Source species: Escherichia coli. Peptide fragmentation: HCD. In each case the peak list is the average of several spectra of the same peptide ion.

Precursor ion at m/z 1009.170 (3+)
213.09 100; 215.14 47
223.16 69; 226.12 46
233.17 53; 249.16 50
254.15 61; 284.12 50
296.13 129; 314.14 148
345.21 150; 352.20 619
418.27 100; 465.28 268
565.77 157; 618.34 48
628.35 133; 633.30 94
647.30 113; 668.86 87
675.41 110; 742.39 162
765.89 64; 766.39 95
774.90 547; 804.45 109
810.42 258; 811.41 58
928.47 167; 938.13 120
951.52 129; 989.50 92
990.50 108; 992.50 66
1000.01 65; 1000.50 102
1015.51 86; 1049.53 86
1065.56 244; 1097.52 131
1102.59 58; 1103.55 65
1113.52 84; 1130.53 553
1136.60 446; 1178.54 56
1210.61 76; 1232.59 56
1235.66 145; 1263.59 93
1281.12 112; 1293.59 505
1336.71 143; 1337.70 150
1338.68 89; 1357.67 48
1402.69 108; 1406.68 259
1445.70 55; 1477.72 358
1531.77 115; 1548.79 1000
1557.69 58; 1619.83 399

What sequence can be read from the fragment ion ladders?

The precursor m/z of 1009.170 at charge 3+ translates to a neutral mass of 3024.488 Da.

y ladder (C-terminus first), start = water + proton (19.018):
y 418.27: +399.25 = a gap, not read here
y 675.41: +257.14 = possibly E + K, or R + T
y 804.45: +129.04 = E
y 951.52: +147.07 = F
y 1065.56: +114.04 = N
y 1136.60: +71.04 = A
y 1235.66: +99.06 = V
y 1336.71: +101.05 = T
y 1548.79: +212.08 = possibly D + P
y 1619.83: +71.04 = A
Step from the last y ion to MH+: 1405.67 = a gap, not read here

The b ladder begins at 1.007 (a proton) and is read from the N-terminus:
b2 215.14: +214.13 = possibly L/I + T
b3 352.20: +137.06 = H
b4 465.28: +113.08 = L/I
b5 628.35: +163.07 = Y
b6 742.39: +114.04 = N
b7 928.47: +186.08 = W
b8 1015.51: +87.04 = S
b9 1130.53: +115.02 = D
b10 1293.59: +163.06 = Y
b11 1406.68: +113.09 = L/I
b12 1477.72: +71.04 = A

Combined: (214.13 Da)HLYNWSDYLA(212.08 Da)TVANFE(257.14 Da)(399.25 Da). These steps give only the mass of each gap. Read L as L or I.

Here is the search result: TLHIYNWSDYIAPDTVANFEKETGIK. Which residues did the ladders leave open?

214.13 Da is TL, whose residues add up to 214.132.
212.08 Da is PD, whose residues add up to 212.080.
257.14 Da is KE, whose residues add up to 257.138.
399.25 Da is TGIK, whose residues add up to 399.248.
Calculated mass 3024.487 Da; observed 3024.488 Da.

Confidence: very high
Fragment ions:
m/z 418.27: y4+
m/z 675.41: y6+
m/z 804.45: y7+
m/z 951.52: y8+
m/z 1065.56: y9+
m/z 1136.60: y10+
m/z 1235.66: y11+
m/z 618.34: y11++
m/z 1336.71: y12+
m/z 668.86: y12++
m/z 1548.79: y14+
m/z 774.90: y14++
m/z 1619.83: y15+
m/z 810.42: y15++
m/z 1049.53: y19++
m/z 1281.12: y22++
m/z 215.14: b2+
m/z 352.20: b3+
m/z 465.28: b4+
m/z 628.35: b5+
m/z 742.39: b6+
m/z 928.47: b7+
m/z 1015.51: b8+
m/z 1130.53: b9+
m/z 565.77: b9++
m/z 1293.59: b10+
m/z 647.30: b10++
m/z 1406.68: b11+
m/z 1477.72: b12+
m/z 1531.77: y14-NH3+
m/z 765.89: y14-H2O++
m/z 766.39: y14-NH3++
m/z 213.09: int. PD
m/z 284.12: int. APD
m/z 296.13: int. PDT-H2O
m/z 314.14: int. PDT
m/z 1337.70: y12+ M+1